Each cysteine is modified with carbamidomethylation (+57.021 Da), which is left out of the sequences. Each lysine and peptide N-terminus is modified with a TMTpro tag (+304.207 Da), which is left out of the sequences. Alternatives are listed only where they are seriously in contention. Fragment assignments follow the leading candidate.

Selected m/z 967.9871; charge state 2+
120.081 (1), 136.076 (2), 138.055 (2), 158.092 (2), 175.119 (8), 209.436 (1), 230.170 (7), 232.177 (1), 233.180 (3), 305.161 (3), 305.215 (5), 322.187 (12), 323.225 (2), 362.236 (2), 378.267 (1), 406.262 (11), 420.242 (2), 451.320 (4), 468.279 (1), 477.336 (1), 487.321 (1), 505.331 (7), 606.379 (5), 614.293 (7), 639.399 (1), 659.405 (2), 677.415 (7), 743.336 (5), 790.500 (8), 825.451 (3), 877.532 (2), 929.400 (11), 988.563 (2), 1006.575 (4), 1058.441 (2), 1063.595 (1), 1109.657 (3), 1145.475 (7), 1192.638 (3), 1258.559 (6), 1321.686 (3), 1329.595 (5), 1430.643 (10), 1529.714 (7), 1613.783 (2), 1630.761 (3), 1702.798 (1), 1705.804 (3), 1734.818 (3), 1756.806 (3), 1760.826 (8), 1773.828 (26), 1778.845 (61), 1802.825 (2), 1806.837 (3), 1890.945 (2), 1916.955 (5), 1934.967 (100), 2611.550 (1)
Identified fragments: y1 +R (175.119) | y2 +F (322.187) | y4 +YE (614.293) | y5 +E (743.336) | y7 +GE (929.400) | y8 +E (1058.441) | y9 +S (1145.475) | y10 +L (1258.559) | y11 +A (1329.595) | y12 +T (1430.643) | y13 +V (1529.714) | b1 +T (406.262) | b2 +V (505.331) | b3 +T (606.379) | b4 +A (677.415) | b5 +L (790.500) | b6 +S (877.532) | b7 +E (1006.575) | b8 +G (1063.595) | b9 +E (1192.638) | b10 +E (1321.686) | b12 +YE (1613.783) | y1-NH3 (158.092) | y2-NH3 (305.161) | b2-H2O (487.321) | b4-H2O (659.405) | b7-H2O (988.563) | a1 (378.267) | a2 (477.336) | precursor (1934.967) | immonium F (120.081) | immonium Y (136.076) | intact tag (305.215)
Plausible peptides: {"TVTALSEGEEYEFR": 0.99}
Formula: C79[13C]7H132N18[15N]2O30 | Calculated mass: 1933.9594 Da | Precursor error: +0.1 ppm | Explained intensity: 62% | Backbone bonds with an ion: 12 of 13 | From protein: Titin (TTN, A0A9F5I8Y1) | Protein positions: 28295-28308 | Measured neutral mass: 1933.960 Da | Order not shown by the fragments: Y11-E12

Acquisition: Species of origin: Python bivittatus. Sample conditions: material: heart ventricle tissue; mixed: pooled feeding timepoints (TMT multiplex). Protease used: trypsin. Instrument | Q Exactive HF-X. Fragment peaks have been charge-reduced to 1+ wherever their charge could be determined.